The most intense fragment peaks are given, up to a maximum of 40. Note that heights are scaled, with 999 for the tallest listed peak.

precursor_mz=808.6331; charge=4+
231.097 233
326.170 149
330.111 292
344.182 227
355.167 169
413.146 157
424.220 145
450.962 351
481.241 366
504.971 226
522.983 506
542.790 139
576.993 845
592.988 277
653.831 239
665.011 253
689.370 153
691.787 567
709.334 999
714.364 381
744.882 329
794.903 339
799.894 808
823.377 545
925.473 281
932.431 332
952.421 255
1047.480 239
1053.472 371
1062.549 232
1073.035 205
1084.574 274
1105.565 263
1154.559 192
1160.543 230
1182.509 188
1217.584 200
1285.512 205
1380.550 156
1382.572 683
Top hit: IKETKEVYEGEVTELTPCETENPMGGYGK (good)
Formula: C139H219N33O51S2; Precursor error: +1.0 ppm; Intensity explained: 48%; Cleavages seen: 10 of 28; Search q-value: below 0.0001; Source protein: RuvB-like 1 (Ruvbl1, P60122); Residues: 124-152; Measured neutral mass: 3230.503 Da
Ion assignments:
y7: 709.334
y13: 1382.572
y13^2+: 691.787
y8: 823.377
y10: 1053.472
y5: 481.241
b13-H2O^2+: 744.882
PCE internal: 330.111
b16^2+: 925.473
y9: 952.421
b11^2+: 653.831
ET internal: 231.097
TEL internal: 344.182
y12: 1285.512
y11: 1182.509
y7^2+: 355.167
TEL-H2O internal: 326.170
y4: 424.220

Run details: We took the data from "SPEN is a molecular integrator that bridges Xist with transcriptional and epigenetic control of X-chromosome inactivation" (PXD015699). Origin (species): Mus musculus. Conditions of this sample: material: nuclear extract; extract: GFP-trap immunoprecipitate. The digestion used trypsin. Instrument: Q Exactive HF-X (fragmentation by HCD).